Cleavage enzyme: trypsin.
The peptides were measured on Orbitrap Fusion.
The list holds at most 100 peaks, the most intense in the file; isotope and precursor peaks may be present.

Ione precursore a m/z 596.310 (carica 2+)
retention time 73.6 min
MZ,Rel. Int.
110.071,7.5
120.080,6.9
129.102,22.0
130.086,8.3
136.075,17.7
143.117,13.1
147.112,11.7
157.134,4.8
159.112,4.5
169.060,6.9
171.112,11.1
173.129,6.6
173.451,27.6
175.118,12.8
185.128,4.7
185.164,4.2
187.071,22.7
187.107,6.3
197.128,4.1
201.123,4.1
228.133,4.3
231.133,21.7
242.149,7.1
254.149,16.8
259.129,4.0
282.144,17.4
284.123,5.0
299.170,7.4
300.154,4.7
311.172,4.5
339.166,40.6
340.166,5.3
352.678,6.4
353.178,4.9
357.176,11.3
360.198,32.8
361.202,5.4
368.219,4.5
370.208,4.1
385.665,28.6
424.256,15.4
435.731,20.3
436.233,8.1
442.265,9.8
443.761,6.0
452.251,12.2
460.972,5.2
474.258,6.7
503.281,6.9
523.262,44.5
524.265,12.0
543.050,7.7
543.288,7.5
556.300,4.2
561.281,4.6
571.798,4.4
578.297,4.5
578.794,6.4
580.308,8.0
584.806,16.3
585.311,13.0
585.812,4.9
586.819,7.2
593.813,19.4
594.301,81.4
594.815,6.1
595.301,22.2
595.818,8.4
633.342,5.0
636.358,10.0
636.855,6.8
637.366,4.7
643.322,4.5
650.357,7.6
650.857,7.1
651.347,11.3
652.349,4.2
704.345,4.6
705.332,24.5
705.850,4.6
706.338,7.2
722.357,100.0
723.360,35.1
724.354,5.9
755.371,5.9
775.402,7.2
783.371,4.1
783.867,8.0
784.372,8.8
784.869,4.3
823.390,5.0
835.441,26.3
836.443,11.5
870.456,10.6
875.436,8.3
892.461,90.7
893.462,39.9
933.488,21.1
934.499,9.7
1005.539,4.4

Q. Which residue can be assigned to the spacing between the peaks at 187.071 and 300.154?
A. The spacing comes out at 113.083. That corresponds to leucine or isoleucine (L/I), residue mass 113.084.

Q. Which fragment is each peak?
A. y1 +R 175.118 | y3 +GQ 360.198 | y4 +Y 523.262 | y5 +A 594.301 | y6 +Q 722.357 | y7 +L 835.441 | y8 +G 892.461 | y9 +I 1005.539 | y9²⁺ 503.281 | b2 +EG 187.071 | b3 +I 300.154 | b4 +G 357.176 | y6-NH3 705.332 | y8-NH3 875.436 | b2-H2O 169.060 | b3-H2O 282.144 | b4-H2O 339.166 | b5-H2O 452.251 | b6-H2O 580.308 | b7-H2O 651.347 | int(GI-CO) 143.117 | int(GI) 171.112 | int(GIG) 228.133 | int(LQ) 242.149 | int(GLQ) 299.170 | int(GLQA) 370.208 | immonium Y 136.075 | b4-H2O isotope 340.166 | y3 isotope 361.202 | y4 isotope 524.265 | y5 isotope 595.301 | b7-H2O isotope 652.349 | y6-NH3 isotope 706.338 | y6 isotope 723.360 | y7 isotope 836.443 | y8 isotope 893.462

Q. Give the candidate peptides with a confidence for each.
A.
#1 EGIGLQAYGQR, 99%